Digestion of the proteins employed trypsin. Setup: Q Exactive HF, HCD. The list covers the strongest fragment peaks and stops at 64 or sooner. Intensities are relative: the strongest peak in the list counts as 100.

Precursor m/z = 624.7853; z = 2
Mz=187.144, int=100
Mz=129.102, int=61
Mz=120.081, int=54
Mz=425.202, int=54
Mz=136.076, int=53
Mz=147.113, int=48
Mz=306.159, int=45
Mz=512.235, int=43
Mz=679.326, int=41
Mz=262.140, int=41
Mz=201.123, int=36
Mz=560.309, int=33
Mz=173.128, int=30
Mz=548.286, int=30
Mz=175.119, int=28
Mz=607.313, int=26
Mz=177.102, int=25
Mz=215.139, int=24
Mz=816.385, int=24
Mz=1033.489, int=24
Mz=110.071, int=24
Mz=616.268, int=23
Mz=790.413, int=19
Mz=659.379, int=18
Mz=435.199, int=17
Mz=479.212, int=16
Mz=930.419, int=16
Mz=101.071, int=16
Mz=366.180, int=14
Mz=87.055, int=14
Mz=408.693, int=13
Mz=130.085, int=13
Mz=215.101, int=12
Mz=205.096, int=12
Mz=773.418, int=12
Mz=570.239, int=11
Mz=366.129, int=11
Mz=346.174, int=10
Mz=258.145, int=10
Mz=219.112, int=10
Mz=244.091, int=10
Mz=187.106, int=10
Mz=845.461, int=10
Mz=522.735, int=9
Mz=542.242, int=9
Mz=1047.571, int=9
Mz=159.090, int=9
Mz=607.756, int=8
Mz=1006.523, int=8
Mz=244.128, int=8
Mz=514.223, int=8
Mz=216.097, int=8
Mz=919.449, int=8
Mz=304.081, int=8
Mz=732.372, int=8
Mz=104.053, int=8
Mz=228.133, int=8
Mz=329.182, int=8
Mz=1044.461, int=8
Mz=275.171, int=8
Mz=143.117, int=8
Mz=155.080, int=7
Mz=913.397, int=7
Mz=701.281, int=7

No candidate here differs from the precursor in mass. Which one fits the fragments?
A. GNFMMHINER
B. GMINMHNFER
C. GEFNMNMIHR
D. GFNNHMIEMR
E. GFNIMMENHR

D
How many b and y ions does each candidate match? 2 for A, 1 for B, 1 for C, 13 for D and 5 for E.

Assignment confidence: 99%
Assigned peaks:
175.119,y1
306.159,y2
435.199,y3
548.286,y4
679.326,y5
816.385,y6
408.693,y6^2
930.419,y7
1044.461,y8
522.735,y8^2
205.096,b2
570.239,b5
701.281,b6
913.397,y7-NH3
514.223,y8-NH3^2
177.102,a2
542.242,a5
616.268,precursor-NH3^2
87.055,imm. N
104.053,imm. M
110.071,imm. H
120.081,imm. F